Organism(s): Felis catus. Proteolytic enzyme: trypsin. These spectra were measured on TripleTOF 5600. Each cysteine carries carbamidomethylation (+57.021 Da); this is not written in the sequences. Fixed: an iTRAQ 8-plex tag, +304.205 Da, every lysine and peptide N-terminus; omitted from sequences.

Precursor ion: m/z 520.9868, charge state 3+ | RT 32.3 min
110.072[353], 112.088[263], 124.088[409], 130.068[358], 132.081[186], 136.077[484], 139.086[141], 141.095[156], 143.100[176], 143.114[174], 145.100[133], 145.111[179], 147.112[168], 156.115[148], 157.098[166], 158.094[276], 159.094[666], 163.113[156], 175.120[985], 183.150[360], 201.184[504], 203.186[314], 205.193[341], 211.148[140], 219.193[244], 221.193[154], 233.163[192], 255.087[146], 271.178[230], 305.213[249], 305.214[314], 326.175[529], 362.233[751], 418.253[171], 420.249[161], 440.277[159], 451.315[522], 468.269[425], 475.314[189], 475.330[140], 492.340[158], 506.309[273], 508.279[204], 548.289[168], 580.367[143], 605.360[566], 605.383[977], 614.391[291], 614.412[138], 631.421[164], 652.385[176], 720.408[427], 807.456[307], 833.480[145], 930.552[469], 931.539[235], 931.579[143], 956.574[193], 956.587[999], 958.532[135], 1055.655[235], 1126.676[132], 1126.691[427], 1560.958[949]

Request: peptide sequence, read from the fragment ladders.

For precursor m/z 520.9868 and charge 3+: neutral mass 1559.939 Da.

y series, reading in from the C-terminus, initial value water plus a proton (19.018):
y1 175.120: +156.102 = R
y? 506.309: +331.189 = a stretch of undetermined residues
y? 605.383: +99.074 = V
y? 720.408: +115.025 = D
y? 833.480: +113.072 = L/I
y? 930.552: +97.072 = P
Whole peptide (MH+) minus the last y ion: 630.39 = a stretch of undetermined residues

Reading the b ions from the N-terminus, with a proton (1.007) as the start:
b1 362.233: +361.226 = G with the terminal +304.21
b2 475.314: +113.081 = L/I
b3 631.421: +156.107 = R
b? 956.587: +325.166 = a stretch of undetermined residues
b? 1055.655: +99.068 = V
b? 1126.691: +71.036 = A
Step from the last b ion to MH+ less water: 416.24 = a stretch of undetermined residues

Across the two ladders, b 1126.691 to the complement of y 175.120: 260.14 = possibly F + L/I (order not shown)

These steps get as far as GLRPLDVA[260.14 Da]R, leaving the gaps open. I and L are not distinguished.

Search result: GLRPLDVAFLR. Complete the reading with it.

The gap of 260.14 is FL, calculated 260.152.
Its calculated mass is 1559.945 Da, and the precursor gives 1559.939.

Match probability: 99%
Annotated peaks:
175.120 y1
506.309 y4
605.383 y5
720.408 y6
833.480 y7
930.552 y8
362.233 b1
475.314 b2
631.421 b3
956.587 b6
1055.655 b7
1126.691 b8
158.094 y1-NH3
271.178 y2-NH3
418.253 y3-NH3
614.391 b3-NH3
1560.958 precursor
112.088 immonium R-NH3
305.213 whole tag